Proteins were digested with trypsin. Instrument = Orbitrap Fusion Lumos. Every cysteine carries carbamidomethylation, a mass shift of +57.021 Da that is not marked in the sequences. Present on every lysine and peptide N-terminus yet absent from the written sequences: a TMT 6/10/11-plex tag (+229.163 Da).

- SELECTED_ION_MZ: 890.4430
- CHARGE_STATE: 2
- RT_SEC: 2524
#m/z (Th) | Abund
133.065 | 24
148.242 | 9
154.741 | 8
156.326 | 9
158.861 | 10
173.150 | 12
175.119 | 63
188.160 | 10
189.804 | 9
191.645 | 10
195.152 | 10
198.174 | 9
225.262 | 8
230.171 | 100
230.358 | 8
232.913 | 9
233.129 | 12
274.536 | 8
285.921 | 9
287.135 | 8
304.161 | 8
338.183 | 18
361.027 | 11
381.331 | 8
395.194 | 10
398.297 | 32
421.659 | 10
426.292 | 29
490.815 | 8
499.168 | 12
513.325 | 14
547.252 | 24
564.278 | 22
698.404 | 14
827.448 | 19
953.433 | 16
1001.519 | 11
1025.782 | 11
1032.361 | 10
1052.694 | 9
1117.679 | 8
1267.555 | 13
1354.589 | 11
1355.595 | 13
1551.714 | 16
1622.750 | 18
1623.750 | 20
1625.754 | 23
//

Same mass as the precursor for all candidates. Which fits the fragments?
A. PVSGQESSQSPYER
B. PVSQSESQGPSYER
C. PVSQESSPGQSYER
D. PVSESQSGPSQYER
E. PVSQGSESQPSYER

A

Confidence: high
Peak labels: {"175.12": "y1", "230.17": "whole tag", "287.14": "y2-NH3", "304.16": "y2", "398.30": "a2", "426.29": "b2", "513.33": "b3", "547.25": "y4-NH3", "564.28": "y4", "698.40": "b5", "827.45": "b6", "953.43": "y8", "1001.52": "b8", "1267.56": "y11", "1354.59": "y12", "1355.60": "y12 iso1"}